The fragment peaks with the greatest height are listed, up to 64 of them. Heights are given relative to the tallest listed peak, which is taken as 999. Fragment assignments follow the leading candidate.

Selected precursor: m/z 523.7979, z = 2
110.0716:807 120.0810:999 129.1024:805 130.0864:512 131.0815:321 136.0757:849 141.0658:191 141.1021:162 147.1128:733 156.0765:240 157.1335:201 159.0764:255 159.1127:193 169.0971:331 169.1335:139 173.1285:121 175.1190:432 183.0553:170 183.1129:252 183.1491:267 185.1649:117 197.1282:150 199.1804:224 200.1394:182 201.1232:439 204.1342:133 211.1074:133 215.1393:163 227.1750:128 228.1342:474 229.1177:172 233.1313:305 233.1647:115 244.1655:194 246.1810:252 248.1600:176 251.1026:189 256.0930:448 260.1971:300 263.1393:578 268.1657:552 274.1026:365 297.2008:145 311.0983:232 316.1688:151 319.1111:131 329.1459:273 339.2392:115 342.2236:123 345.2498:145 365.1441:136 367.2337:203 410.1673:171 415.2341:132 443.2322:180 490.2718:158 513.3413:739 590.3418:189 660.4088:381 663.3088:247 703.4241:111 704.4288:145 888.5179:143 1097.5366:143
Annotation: 147.1128 y1, 246.1810 y2, 345.2498 y3, 513.3413 y5, 660.4088 y6, 888.5179 y8, 159.0764 b2, 274.1026 b3, 129.1024 y1-H2O, 130.0864 y1-NH3, 141.0658 b2-H2O, 256.0930 b3-H2O, 131.0815 a2, 268.1657 internal-PAV, 367.2337 internal-PAVV, 415.2341 internal-FPAV, 120.0810 Imm-F
Candidate peptides:
* ASDLFPAVVK (almost certain, 99%)
Modified residues: none
Molecular formula: C49H79N11O14
Calculated monoisotopic mass: 1045.5808 Da
Share of listed intensity explained: 40%
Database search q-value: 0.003
Cleavage: one end was not made by the enzyme

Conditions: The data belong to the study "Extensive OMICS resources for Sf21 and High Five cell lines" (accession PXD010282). Species in the dataset: Spodoptera frugiperda and Trichoplusia ni. Experimental condition: strain: Sf21; material: cells; extract: tryptic peptides, high pH reversed-phase prefractionated; method: MaxQuant Andromeda peak list, HCD FTMS. The proteins were cleaved with trypsin. Multiply charged fragments may be listed at their singly charged m/z, since the data were charge-deconvoluted.